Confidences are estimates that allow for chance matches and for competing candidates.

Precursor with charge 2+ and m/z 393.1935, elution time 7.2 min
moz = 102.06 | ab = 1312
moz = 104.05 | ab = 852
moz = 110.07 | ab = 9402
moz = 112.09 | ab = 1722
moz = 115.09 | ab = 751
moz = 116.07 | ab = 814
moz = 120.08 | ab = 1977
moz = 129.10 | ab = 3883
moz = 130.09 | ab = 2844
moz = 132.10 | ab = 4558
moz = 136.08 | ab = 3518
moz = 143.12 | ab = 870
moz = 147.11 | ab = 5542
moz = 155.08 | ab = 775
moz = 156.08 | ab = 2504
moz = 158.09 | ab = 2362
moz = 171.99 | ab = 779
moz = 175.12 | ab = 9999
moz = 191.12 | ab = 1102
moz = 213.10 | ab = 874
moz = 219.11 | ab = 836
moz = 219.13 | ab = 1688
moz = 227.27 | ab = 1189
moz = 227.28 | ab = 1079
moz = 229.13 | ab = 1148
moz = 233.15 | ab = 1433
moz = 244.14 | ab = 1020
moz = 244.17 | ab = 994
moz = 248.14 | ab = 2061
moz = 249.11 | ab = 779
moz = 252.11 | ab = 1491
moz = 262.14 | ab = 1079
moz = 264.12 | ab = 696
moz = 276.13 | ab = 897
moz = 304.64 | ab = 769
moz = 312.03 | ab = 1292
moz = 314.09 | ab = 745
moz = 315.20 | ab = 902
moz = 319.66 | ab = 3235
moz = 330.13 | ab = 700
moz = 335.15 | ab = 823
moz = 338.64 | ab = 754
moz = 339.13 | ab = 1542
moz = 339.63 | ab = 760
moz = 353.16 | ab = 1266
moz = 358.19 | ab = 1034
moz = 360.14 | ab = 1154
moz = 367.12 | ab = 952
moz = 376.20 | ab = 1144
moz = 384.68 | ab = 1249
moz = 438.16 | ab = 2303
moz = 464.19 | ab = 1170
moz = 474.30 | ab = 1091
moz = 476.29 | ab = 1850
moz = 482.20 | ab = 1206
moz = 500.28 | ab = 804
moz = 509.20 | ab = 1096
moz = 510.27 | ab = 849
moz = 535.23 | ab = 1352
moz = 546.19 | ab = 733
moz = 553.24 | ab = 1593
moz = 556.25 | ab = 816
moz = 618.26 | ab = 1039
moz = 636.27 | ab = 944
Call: GGHTEATI 0.80; or GGHTEATL 0.15
Leucine and isoleucine cannot be told apart here.
Measured neutral mass: 784.372 Da
Ions assigned (best match):
- 102.06: Imm-E
- 110.07: Imm-H
- 132.10: y1
- 233.15: y2
- 252.11: b3
- 335.15: b4-H2O
- 353.16: b4
- 384.68: precursor-NH3²⁺
- 464.19: b5-H2O
- 482.20: b5
- 535.23: b6-H2O
- 553.24: b6
- 636.27: b7-H2O

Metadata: The protease used was trypsin. Frag. method: HCD.